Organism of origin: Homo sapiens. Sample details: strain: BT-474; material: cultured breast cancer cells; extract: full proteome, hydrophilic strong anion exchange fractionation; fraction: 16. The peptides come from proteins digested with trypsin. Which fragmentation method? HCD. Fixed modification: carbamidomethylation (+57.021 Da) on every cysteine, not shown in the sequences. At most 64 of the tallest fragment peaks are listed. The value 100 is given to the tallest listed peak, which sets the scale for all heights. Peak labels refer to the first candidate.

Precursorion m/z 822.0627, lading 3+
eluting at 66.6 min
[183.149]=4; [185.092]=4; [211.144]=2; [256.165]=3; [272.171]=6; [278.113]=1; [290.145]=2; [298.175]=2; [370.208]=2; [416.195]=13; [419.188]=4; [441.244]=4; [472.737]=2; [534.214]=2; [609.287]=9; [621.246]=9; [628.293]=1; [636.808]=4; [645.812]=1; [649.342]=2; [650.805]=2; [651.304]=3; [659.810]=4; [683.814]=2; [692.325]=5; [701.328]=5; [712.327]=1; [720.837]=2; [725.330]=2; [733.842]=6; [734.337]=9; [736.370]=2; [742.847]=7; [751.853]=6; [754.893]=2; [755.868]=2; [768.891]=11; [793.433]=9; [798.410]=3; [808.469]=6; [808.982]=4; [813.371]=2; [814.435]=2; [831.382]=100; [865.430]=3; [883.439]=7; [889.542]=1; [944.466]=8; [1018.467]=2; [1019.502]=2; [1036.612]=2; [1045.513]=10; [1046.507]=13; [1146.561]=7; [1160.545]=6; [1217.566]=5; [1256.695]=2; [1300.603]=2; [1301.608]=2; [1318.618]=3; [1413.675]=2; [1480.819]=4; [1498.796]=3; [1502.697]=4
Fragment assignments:
| m/z | ion |
|---|---|
| 831.382 | y7 |
| 1046.507 | b9 |
| 416.195 | y7++ |
| 1045.513 | y9 |
| 734.337 | y6 |
| 609.287 | b11++ |
| 621.246 | y5 |
| 944.466 | y8 |
| 883.439 | b8 |
| 1146.561 | y10 |
| 751.853 | b14-H2O++ |
| 1160.545 | b10 |
| 1217.566 | b11 |
| 701.328 | b13-H2O++ |
| 659.810 | b12++ |
| 419.188 | y3 |
| 1502.697 | b14-H2O |
| 183.149 | LP-CO internal |
| 441.244 | b4 |
| 651.304 | b12-H2O++ 13C |
| 1318.618 | b12 |
| 256.165 | b2 |
| 865.430 | b8-H2O |
| 290.145 | y2 |
| 649.342 | b6 |
| 650.805 | b12-H2O++ |
| 211.144 | LP internal |
| 370.208 | b3 |
| 736.370 | b7 |
| 1301.608 | b12-H2O 13C |
| 472.737 | y8++ |
| 1300.603 | b12-H2O |
| 534.214 | y4 |
| 298.175 | PIS internal |
| 813.371 | y7-H2O |
| 278.113 | YN internal |
Match: (+43.01)-VINAAHSFYNGTTTLPISDEDR
P(correct): 99%
Other candidates: -
Theoretical neutral mass: 2463.1666 Da
Error: -0.1 ppm
Share of listed intensity explained: 73%
Cleavages seen: 18 of 21
Source protein: GMP synthase [glutamine-hydrolyzing] (GMPS, P49915)
Position in protein: 296-317
Taxon: Homo sapiens
Order taken from the database: V1-I2, A5-H6, D21-R22